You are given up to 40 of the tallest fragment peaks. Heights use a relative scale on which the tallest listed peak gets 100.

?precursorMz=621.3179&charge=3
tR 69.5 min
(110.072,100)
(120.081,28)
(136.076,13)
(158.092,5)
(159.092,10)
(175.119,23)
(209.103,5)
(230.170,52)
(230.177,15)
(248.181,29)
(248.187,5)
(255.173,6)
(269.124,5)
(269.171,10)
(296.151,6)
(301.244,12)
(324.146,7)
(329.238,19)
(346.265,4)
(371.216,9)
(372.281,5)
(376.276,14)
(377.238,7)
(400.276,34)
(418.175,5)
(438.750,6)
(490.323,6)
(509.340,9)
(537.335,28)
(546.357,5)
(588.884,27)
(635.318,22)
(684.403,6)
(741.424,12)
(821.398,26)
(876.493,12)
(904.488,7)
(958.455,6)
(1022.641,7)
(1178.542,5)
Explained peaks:
m/z 175.119: y1
m/z 635.318: y5
m/z 821.398: y6
m/z 958.455: y7
m/z 1178.542: y9
m/z 329.238: b1
m/z 400.276: b2
m/z 537.335: b3
m/z 269.171: b3++
m/z 684.403: b4
m/z 741.424: b5
m/z 371.216: b5++
m/z 904.488: b6
m/z 158.092: y1-NH3
m/z 418.175: y3-NH3
m/z 301.244: a1
m/z 372.281: a2
m/z 509.340: a3
m/z 876.493: a6
m/z 209.103: int AH
m/z 296.151: int HW-CO
m/z 324.146: int HW
m/z 110.072: Imm-H
m/z 120.081: Imm-F
m/z 136.076: Imm-Y
m/z 159.092: Imm-W
m/z 230.170: intact tag
Interpretation: (tmt)-VAHFGYHWSLMER [almost certain, 99%]
Modifications: a TMT 6/10/11-plex tag on the N-terminus | Elemental formula: C84[13C]4H125N22[15N]O20S | Calculated mass: 1860.9296 Da | Intensity explained: 78% | Backbone bonds with an ion: 9 of 12 | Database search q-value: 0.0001 | Source protein: NADH dehydrogenase [ubiquinone] 1 alpha subcomplex subunit 1 (NDUFA1, O15239) | Location: 38-50 | Protein's organism: Homo sapiens | Neutral mass: 1860.932 Da | Order not fixed by the main ion series: S9-E12

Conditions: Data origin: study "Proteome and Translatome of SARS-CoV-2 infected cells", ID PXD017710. Organism(s): Homo sapiens. Recorded for this sample: run type: fraction series; material: cells; fraction: 8. enzyme=trypsin. Mass spectrometer: Q Exactive HF. Fragmentation method: HCD.